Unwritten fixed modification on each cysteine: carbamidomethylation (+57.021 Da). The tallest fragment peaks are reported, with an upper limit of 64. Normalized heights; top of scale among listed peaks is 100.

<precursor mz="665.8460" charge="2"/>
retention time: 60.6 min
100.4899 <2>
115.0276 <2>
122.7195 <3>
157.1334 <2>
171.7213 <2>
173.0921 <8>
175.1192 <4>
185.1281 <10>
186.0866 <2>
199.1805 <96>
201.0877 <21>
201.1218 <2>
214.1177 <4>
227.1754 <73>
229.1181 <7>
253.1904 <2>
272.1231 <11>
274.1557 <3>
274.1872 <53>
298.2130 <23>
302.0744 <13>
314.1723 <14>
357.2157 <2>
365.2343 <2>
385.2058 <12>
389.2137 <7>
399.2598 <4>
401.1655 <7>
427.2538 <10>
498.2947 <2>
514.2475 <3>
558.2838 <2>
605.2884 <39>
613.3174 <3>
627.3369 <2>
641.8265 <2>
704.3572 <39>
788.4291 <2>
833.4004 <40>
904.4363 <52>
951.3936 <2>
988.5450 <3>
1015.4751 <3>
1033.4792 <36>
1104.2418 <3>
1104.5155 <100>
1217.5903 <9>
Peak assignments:
ion	m/z
y1 +R	175.1192
y2 +V	274.1872
y3 +D	389.2137
y5 +SE	605.2884
y6 +V	704.3572
y7 +E	833.4004
y8 +A	904.4363
y9 +E	1033.4792
y10 +A	1104.5155
y11 +L	1217.5903
b2 +IL	227.1754
b3 +A	298.2130
b4 +E	427.2538
b5 +A	498.2947
b6 +E	627.3369
y9-H2O	1015.4751
a2	199.1805
a4	399.2598
internal LA-CO	157.1334
internal AE-CO	173.0921
internal LA	185.1281
internal AE	201.0877
internal EV-CO	201.1218
internal EV	229.1181
internal AEA	272.1231
internal LAE	314.1723
internal LAEA	385.2058
internal AEAE	401.1655
Possible peptides:
  ILAEAEVSEDVR - 99%
Modified residues: none
Chemical formula: C56H95N15O22
Monoisotopic mass: 1329.6776 Da
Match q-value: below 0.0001
Organism: Liquorilactobacillus hordei
Neutral mass: 1329.677 Da

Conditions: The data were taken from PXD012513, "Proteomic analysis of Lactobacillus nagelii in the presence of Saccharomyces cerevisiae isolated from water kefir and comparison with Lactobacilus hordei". Experimental condition: organism: Liquorilactobacillus hordei; strain: TMW 1.1822; material: whole culture cells; treatment: none (single culture); time: 10 hour; medium: water kefir medium. Enzymatic digestion was performed using trypsin. Recorded with HCD fragmentation (instrument: Q Exactive HF).